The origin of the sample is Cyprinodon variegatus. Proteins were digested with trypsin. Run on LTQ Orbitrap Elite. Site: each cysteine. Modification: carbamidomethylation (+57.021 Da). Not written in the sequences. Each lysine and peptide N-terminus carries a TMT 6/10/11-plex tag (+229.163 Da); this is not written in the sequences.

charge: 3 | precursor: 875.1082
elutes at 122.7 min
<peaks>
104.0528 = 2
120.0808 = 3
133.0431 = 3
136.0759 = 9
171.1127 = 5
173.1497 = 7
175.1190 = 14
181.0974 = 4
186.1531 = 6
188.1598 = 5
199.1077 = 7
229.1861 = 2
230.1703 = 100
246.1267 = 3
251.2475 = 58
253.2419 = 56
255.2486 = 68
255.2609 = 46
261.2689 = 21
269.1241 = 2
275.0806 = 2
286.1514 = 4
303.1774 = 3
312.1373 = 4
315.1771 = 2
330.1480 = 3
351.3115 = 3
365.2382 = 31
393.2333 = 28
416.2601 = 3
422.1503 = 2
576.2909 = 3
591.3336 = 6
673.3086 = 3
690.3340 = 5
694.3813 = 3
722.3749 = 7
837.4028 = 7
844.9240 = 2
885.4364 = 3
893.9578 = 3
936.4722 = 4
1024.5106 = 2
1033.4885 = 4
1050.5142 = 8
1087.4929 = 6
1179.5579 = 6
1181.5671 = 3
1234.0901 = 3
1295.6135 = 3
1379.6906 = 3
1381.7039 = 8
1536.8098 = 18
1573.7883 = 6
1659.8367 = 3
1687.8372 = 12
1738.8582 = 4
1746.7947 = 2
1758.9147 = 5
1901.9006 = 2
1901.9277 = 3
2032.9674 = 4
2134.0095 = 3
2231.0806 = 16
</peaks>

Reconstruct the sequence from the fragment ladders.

The neutral mass is 2622.303 Da for the 3+ precursor at m/z 875.1082.

For the y series, read from the C-terminus and start from water plus a proton (19.018):
y1 175.1190: +156.1012 = R
y2 303.1774: +128.0584 = Q
y3 416.2601: +113.0827 = L/I
y4 576.2909: +160.0308 = C(+57.02)
y5 690.3340: +114.0431 = N
y6 837.4028: +147.0688 = F
y7 936.4722: +99.0694 = V
y8 1050.5142: +114.0420 = N
y9 1179.5579: +129.0437 = E
y10 1536.8098: +357.2519 = K(+229.16)
y12 1738.8582: +202.0484 = a mass that would fit D + S
y13 1901.9277: +163.0695 = Y
y14 2032.9674: +131.0397 = M
y15 2134.0095: +101.0421 = T
y16 2231.0806: +97.0711 = P
Interval from the last y ion to the full peptide (MH+): 392.23 = Y with the terminal +229.16

b series, read from the N-terminus, starting from a proton (1.007):
b1 393.2333: +392.2260 = Y with the terminal +229.16
b3 591.3336: +198.1003 = a mass that would fit P + T
b4 722.3749: +131.0413 = M
b5 885.4364: +163.0615 = Y
b7 1087.4929: +202.0565 = a mass that would fit D + S
b9 1573.7883: +486.2954 = a mass that would fit E + K(+229.16)
b10 1687.8372: +114.0489 = N

That gives YPTMY[202.0565 Da]KENVFNCLQR; these steps do not settle the rest. L is written for L/I.

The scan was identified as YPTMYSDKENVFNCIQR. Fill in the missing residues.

- SD: calculated 202.059, observed 202.0565
Peptide mass: 2622.298 Da (calculated).

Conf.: 99%
What each peak is: 104.0528: M immonium, 120.0808: F immonium, 133.0431: C(cam) immonium, 136.0759: Y immonium, 175.1190: y1, 230.1703: cleaved tag, 286.1514: y2-NH3, 303.1774: y2, 312.1373: int. PTM-H2O, 330.1480: int. PTM, 365.2382: a1, 393.2333: b1, 416.2601: y3, 422.1503: int. FNC, 576.2909: y4, 591.3336: b3, 673.3086: y5-NH3, 690.3340: y5, 694.3813: a4, 722.3749: b4, 837.4028: y6, 885.4364: b5, 893.9578: b11²⁺, 936.4722: y7, 1024.5106: b13²⁺, 1033.4885: y8-NH3, 1050.5142: y8, 1087.4929: b7, 1179.5579: y9, 1536.8098: y10, 1573.7883: b9, 1659.8367: a10, 1687.8372: b10, 1738.8582: y12, 1901.9277: y13, 2032.9674: y14, 2134.0095: y15, 2231.0806: y16